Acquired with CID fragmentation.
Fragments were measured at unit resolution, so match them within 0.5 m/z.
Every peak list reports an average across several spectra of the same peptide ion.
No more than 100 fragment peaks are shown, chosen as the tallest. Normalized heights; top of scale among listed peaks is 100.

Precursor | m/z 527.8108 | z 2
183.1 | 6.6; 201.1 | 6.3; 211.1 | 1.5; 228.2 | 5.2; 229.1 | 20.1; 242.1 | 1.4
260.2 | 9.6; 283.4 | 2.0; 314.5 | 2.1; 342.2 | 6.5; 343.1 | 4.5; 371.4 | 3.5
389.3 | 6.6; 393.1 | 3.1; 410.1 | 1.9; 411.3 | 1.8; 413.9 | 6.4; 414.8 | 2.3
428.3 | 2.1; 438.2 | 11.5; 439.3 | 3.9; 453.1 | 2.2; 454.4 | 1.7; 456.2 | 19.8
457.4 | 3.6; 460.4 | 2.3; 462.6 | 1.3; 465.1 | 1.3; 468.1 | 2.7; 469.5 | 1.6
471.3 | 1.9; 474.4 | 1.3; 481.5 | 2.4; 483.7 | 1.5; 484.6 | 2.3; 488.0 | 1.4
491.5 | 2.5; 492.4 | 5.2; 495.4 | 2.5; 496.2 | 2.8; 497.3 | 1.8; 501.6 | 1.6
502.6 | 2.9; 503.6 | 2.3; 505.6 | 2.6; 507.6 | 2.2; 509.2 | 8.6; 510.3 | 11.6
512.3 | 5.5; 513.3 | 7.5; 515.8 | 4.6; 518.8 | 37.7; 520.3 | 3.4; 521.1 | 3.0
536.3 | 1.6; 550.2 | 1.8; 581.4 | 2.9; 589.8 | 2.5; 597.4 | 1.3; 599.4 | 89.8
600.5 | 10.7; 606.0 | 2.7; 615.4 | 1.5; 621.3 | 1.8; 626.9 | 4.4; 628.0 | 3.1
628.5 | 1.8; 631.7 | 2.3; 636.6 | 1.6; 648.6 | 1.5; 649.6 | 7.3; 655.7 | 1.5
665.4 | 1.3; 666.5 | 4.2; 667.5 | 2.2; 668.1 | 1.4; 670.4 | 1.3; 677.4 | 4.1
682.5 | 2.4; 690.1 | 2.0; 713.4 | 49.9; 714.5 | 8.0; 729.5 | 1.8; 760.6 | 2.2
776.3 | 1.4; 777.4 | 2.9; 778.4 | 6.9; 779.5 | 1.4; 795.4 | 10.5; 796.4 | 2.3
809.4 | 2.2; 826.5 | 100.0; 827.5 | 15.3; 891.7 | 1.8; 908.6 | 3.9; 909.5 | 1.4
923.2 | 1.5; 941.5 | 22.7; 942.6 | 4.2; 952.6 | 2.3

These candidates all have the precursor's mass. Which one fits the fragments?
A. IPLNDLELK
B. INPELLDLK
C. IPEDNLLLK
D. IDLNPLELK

D fits best. Matched b and y ions by option: 10 for A, 10 for B, 8 for C and 15 for D.

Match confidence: very high, 99%
Assigned peaks: a2 at 201.1, b2 at 229.1, y2 at 260.2, b3 at 342.2, y3 at 389.3, b4-H2O at 438.2, b4 at 456.2, b4 M+1 at 457.4, p-H2O^2 at 518.8, y5-H2O at 581.4, y5 at 599.4, y5 M+1 at 600.5, b6 at 666.5, b6 M+1 at 667.5, y6 at 713.4, y6 M+1 at 714.5, b7-H2O at 777.4, b7-NH3 at 778.4, b7-NH3 M+1 at 779.5, b7 at 795.4, b7 M+1 at 796.4, y7 at 826.5, y7 M+1 at 827.5, b8 at 908.6, b8 M+1 at 909.5, y8 at 941.5, y8 M+1 at 942.6